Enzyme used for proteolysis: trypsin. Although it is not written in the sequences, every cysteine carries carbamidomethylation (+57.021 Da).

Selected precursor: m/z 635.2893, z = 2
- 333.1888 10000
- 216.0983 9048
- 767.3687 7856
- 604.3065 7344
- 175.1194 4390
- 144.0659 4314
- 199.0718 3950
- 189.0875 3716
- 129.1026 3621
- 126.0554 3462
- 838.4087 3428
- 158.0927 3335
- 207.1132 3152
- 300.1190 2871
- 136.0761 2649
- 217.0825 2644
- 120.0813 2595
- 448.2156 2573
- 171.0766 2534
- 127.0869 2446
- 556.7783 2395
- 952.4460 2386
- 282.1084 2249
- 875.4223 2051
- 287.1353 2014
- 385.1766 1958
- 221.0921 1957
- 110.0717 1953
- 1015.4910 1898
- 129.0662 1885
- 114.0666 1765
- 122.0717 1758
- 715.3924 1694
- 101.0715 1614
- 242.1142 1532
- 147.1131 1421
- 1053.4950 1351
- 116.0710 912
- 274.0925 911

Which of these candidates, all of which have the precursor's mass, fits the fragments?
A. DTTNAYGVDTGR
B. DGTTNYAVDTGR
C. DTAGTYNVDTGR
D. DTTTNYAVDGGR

A, peptide DTTNAYGVDTGR.

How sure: near certain
Identified fragments: {"y1": 175.1194, "y3": 333.1888, "y4": 448.2156, "y6": 604.3065, "y7": 767.3687, "y8": 838.4087, "y9": 952.4460, "y10": 1053.4950, "b2": 217.0825, "y1-NH3": 158.0927, "b2-H2O": 199.0718, "b3-H2O": 300.1190, "a2": 189.0875, "internal TN": 216.0983, "internal YG": 221.0921, "internal TNA": 287.1353, "immonium Y": 136.0761}